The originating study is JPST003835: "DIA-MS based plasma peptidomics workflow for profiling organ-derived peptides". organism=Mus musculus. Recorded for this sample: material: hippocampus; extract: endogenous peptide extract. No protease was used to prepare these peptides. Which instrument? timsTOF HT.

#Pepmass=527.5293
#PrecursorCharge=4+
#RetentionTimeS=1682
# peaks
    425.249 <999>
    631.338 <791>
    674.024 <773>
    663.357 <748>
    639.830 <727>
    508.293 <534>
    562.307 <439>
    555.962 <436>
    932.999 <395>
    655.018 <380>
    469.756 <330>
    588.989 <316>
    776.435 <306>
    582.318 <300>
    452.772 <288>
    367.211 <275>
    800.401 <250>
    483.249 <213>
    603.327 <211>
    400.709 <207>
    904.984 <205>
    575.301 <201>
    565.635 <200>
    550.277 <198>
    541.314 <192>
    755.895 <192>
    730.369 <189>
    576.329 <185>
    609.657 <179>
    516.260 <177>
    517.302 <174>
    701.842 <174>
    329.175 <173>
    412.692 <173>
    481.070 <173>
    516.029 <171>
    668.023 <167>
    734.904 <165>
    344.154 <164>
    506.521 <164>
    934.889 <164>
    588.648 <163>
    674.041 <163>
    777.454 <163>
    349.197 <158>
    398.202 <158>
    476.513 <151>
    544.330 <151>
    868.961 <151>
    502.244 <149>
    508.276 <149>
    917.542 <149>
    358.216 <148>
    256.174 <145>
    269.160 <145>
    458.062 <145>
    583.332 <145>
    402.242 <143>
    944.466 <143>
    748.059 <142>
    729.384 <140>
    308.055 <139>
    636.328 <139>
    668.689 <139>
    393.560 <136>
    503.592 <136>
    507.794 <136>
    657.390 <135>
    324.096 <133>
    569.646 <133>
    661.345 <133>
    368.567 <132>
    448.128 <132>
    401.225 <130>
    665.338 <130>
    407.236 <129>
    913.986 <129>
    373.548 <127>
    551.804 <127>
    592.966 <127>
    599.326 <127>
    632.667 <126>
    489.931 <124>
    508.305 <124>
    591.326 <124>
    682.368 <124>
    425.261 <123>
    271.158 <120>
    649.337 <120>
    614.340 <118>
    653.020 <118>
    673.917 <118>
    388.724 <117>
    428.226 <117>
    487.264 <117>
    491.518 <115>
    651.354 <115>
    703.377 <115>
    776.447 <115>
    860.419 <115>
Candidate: SGAQVRMVDMQKLTHGVLH
Match probability: 99%
Modified residues: none | Theoretical neutral mass: 2106.0826 Da | Precursor mass error: +2.6 ppm | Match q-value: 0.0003 | Source protein: 5'-3' exonuclease PLD3 (Pld3, O35405) | Protein's organism: Mus musculus | Neutral mass: 2106.088 Da | Order not fixed by the main ion series: V5-R6, M10-Q11, G16-V17
Fragment ions:
269.160 → y2
425.249 → y4
562.307 → y5
663.357 → y6
776.447 → y7
388.724 → y7^2
452.772 → y8^2
582.318 → y10^2
639.830 → y11^2
503.592 → y13^3
588.648 → y15^3
631.338 → y16^3
655.018 → y17^3
491.518 → y17^4
674.024 → y18^3
344.154 → b4
599.326 → b6
730.369 → b7
944.466 → b9
651.354 → b18^3
507.794 → y9-H2O^2
508.293 → y9-NH3^2
502.244 → int(RMVD)